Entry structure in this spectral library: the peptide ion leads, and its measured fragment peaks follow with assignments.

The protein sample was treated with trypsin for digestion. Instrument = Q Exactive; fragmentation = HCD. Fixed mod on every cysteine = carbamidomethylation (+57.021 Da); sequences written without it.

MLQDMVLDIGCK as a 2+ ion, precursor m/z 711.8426
101.07 | 26 = Imm-Q
104.05 | 21 = Imm-M
110.07 | 34
120.08 | 39
129.10 | 22 = y1-H2O
130.07 | 9
130.09 | 12 = y1-NH3
136.08 | 33
141.10 | 9
143.12 | 100
147.11 | 26 = y1
159.09 | 22
169.10 | 9
169.13 | 20
171.11 | 39
173.13 | 43
175.12 | 12
183.15 | 8
185.09 | 10
187.11 | 37
197.13 | 16
199.18 | 8
201.12 | 24
214.16 | 13
215.14 | 8
217.14 | 46 = a2
226.16 | 10
229.16 | 8
242.15 | 11
244.09 | 9
244.17 | 40
245.13 | 13 = b2
249.16 | 11
286.14 | 52 = int(DIG)
316.15 | 8
341.22 | 29
364.16 | 17 = y3
415.22 | 8
477.25 | 18 = y4
546.82 | 8
580.78 | 10 = y10-H2O++
592.27 | 15 = y5
667.88 | 9
705.36 | 21 = y6
717.42 | 13
801.42 | 9
802.42 | 11
804.44 | 14 = y7
817.49 | 14
842.49 | 8
874.99 | 29
924.54 | 11
935.47 | 13 = y8
982.05 | 15
982.53 | 10
1050.49 | 21 = y9
1051.51 | 12
1091.62 | 10
1092.64 | 12
1149.57 | 8
1161.53 | 11 = y10-NH3
1178.55 | 9 = y10
1221.69 | 10
1334.76 | 9
Confidence: 0.99

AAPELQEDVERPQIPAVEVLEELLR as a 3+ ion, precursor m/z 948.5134
100.16 | 5
104.05 | 6
115.09 | 6 = a2
120.08 | 15
136.08 | 80
141.10 | 6
143.08 | 5 = b2
169.10 | 17
175.12 | 6 = y1
199.11 | 18
199.18 | 9
226.12 | 5
227.10 | 48
249.16 | 6
253.12 | 7
277.15 | 8
282.18 | 8 = int(IPA)
301.49 | 6
340.19 | 20 = int(PEL)
369.18 | 6 = b4
420.16 | 50
468.24 | 9 = int(PELQ)
482.26 | 6 = b5
555.23 | 13
583.22 | 50
597.29 | 5 = int(PELQE)
634.37 | 14 = y11++
659.37 | 6 = y5
661.33 | 12
696.31 | 7
697.30 | 9
712.32 | 5 = int(PELQED)
717.87 | 17
756.92 | 11
757.42 | 20
768.36 | 11
772.47 | 8 = y6
822.28 | 6
871.53 | 6 = y7
881.52 | 10 = y15++
895.15 | 6
901.16 | 55 = y23+++
901.49 | 100 = y23+++ isotope
936.45 | 5
946.04 | 10 = y16++
995.58 | 9 = y17++
996.07 | 13
1000.57 | 9 = y8
1053.09 | 21 = y18++
1099.63 | 5 = y9
1117.61 | 26 = y19++
1118.11 | 41 = y19++ isotope
1169.62 | 5
1170.65 | 7
1173.12 | 11 = y20-NH3++
1181.65 | 40 = y20++
1192.49 | 5
1238.19 | 33 = y21++
1267.73 | 31 = y11
1302.71 | 10 = y22++
1303.19 | 13
1351.23 | 10 = y23++
1434.70 | 8
1706.79 | 6
Confidence: 0.99

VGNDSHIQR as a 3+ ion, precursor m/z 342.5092
102.06 | 10
110.07 | 29 = Imm-H
112.09 | 7 = Imm-R-NH3
114.10 | 3
115.09 | 6
116.07 | 7
120.08 | 9
129.10 | 19 = a2
130.09 | 16
130.10 | 2
136.08 | 3
140.11 | 27
143.12 | 2
147.11 | 23
156.08 | 4
158.09 | 51 = y1-NH3
166.06 | 4
167.08 | 3
168.10 | 24
172.07 | 3
173.13 | 4
175.12 | 100 = y1
183.11 | 3
186.12 | 2
195.08 | 4
195.09 | 4
201.12 | 28
204.13 | 15
223.16 | 3
229.12 | 12
244.17 | 5
251.15 | 14
259.08 | 7
260.20 | 4
269.16 | 33
283.66 | 3
294.18 | 2
301.15 | 17
303.18 | 5 = y2
320.68 | 3 = y5++
324.20 | 9
333.19 | 4
363.19 | 3
380.19 | 8
381.20 | 10
406.11 | 6
407.24 | 4
416.26 | 7 = y3
419.24 | 4
420.25 | 6
437.22 | 2
438.22 | 4
454.28 | 16
455.22 | 2 = y8-NH3++
455.28 | 23
463.73 | 6 = y8++
473.29 | 3
553.32 | 6 = y4
565.31 | 6
566.31 | 15
583.32 | 16
584.32 | 48
640.36 | 4 = y5
755.38 | 4 = y6
Confidence: 0.99

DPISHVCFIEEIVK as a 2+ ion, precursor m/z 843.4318
102.06 | 14 = Imm-E
110.07 | 29 = Imm-H
120.08 | 30 = Imm-F
129.10 | 40 = y1-H2O
130.09 | 29 = y1-NH3
136.08 | 17
147.11 | 56 = y1
159.09 | 23
169.13 | 10
171.11 | 19
175.12 | 12
181.10 | 12
183.15 | 10
185.09 | 18 = a2
197.13 | 15
199.11 | 16
213.09 | 27 = b2
217.14 | 17
218.15 | 11
225.10 | 15 = int(SH)
245.13 | 11
246.18 | 48 = y2
252.13 | 12
270.14 | 18
301.51 | 10
326.17 | 14 = b3
328.22 | 28
359.27 | 13 = y3
413.21 | 15 = b4
488.31 | 16 = y4
522.27 | 10 = a5
532.25 | 13 = b5-H2O
550.26 | 20 = b5
599.78 | 16 = b10++
617.36 | 12 = y5
637.34 | 31 = y10++
649.33 | 30 = b6
664.31 | 17 = b11++
680.85 | 52 = y11++
757.44 | 13
785.92 | 100 = y13++
809.36 | 10 = b7
834.43 | 14 = prec-H2O++
834.92 | 19 = prec-NH3++
873.38 | 13
956.43 | 21 = b8
1002.44 | 10
1037.54 | 59 = y8
1069.51 | 23 = b9
1081.03 | 12
1084.59 | 10
1115.53 | 12
1136.61 | 42 = y9
1186.65 | 19
1198.56 | 17 = b10
1212.58 | 14
1235.71 | 13
1273.67 | 19 = y10
1301.66 | 12
1325.64 | 10
1327.60 | 44 = b11
1360.70 | 36 = y11
1440.69 | 19 = b12
1539.75 | 10 = b13
Confidence: 0.99